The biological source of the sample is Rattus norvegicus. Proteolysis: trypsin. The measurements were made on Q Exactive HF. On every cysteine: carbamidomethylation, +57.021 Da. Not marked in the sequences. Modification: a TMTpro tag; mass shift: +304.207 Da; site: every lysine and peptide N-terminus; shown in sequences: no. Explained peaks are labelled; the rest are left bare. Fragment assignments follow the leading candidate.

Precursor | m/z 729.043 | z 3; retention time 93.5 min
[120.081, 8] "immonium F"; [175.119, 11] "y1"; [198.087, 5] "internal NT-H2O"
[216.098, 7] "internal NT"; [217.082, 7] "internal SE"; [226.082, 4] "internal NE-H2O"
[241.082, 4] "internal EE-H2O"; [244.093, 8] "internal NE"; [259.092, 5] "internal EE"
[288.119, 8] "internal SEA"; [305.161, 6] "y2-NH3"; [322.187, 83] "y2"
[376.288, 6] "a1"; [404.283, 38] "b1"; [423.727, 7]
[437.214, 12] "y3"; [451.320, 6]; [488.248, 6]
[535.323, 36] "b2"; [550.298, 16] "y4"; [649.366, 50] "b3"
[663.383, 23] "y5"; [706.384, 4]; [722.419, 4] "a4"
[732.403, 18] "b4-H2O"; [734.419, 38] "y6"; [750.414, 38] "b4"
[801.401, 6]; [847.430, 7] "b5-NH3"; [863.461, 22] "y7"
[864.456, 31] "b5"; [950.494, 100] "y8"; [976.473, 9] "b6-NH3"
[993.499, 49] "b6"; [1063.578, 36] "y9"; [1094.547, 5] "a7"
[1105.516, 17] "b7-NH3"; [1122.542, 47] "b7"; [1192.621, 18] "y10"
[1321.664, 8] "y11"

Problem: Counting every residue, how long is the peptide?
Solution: Peptide length = 16 residues.

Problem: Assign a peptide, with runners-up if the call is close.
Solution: VMNTNEEISEAILDFR, 99%

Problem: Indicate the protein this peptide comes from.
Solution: Pirin (Pir, Q5M827), residues 257 to 272.

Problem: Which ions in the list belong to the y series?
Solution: y1, y2, y3, y4, y5, y6, y7, y8, y9, y10 and y11.

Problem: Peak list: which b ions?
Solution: b1, b2, b3, b4, b5, b6 and b7.

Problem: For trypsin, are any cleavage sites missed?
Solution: No missed sites.